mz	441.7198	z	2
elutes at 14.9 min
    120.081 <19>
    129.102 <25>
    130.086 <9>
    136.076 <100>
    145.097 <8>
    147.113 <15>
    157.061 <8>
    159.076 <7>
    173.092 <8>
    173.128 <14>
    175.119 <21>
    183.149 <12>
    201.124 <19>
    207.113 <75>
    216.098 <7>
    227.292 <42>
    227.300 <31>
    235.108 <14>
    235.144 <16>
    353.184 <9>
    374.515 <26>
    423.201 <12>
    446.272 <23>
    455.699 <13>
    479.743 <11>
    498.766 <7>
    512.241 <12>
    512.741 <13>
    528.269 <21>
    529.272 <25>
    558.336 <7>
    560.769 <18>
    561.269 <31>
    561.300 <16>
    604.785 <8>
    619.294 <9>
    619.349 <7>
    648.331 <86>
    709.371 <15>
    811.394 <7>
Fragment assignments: 446.272 y4+ | 561.300 y5+ | 648.331 y6+ | 811.394 y7+ | 235.108 b2+ | 207.113 a2+ | 136.076 immonium Y
Top candidate: AYSDLSRA, probability 0.99
Chemical formula: C37H59N11O14 | Calculated mass: 881.4243 Da | Error: +0.9 ppm | Share of listed intensity explained: 39% | Backbone bonds with an ion: 4 of 7 | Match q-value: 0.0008 | Organism: Homo sapiens | Precursor neutral mass: 881.425 Da | Specificity: one end was not made by the enzyme

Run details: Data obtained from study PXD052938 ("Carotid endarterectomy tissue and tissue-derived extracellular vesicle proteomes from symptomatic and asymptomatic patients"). Sample: Homo sapiens. Carotid endarterectomy specimens from symptomatic and asymptomatic patients were dissected into the maximally diseased plaque zone and adjacent marginal zones. Extracellular vesicles were isolated from each region and profiled by label-free proteomics alongside a subset of intact tissues. The aim is to see how the plaque vesicle proteome differs by symptom status and tissue region. Proteolysis was carried out with trypsin. Spectra were acquired by HCD fragmentation; the instrument was Orbitrap Exploris 480.